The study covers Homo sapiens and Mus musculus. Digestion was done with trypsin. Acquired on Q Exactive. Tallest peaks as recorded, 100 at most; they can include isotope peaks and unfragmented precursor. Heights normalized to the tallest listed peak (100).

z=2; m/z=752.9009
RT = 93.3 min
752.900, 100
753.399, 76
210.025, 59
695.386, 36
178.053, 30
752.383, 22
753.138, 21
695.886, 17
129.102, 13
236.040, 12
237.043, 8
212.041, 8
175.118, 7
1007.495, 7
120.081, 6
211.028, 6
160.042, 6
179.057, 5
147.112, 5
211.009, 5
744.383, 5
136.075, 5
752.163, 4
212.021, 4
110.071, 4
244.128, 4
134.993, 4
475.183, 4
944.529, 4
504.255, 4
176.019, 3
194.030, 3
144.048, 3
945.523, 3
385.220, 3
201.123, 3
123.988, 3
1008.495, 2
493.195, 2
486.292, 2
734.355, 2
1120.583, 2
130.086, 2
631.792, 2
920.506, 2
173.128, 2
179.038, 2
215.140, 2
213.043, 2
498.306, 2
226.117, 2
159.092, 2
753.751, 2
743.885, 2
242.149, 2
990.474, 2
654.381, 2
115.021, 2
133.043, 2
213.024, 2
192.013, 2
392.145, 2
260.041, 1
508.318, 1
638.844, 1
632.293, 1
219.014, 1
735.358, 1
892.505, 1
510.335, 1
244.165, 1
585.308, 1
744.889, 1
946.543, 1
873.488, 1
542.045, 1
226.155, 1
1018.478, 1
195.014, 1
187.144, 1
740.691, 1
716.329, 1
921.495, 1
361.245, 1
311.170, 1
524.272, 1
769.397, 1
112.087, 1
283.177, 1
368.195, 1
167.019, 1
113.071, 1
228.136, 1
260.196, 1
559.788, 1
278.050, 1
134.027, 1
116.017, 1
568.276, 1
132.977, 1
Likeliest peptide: DIRLPPPMPPSER, confident
Monoisotopic mass: 1503.7868 Da | Mass error: +0.3 ppm | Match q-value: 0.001 | Stretches of unproven order: P9-E12
Ions assigned: prec^2+ (752.900), prec^2+ M+1 (753.399), y12^2+ (695.386), y12^2+ M+1 (695.886), y1 (175.118), y9 (1007.495), prec-17^2+ (744.383), y9^2+ (504.255), b3 (385.220), a2 (201.123), y9 M+1 (1008.495), y10 (1120.583), b8 (920.506), b4 (498.306), prec-18^2+ (743.885), y9-17 (990.474), y11^2+ (638.844), a8 (892.505), y5 (585.308), prec-17^2+ M+1 (744.889), y6 (716.329), R-17 immonium (112.087), b3-17 (368.195), y5-17 (568.276)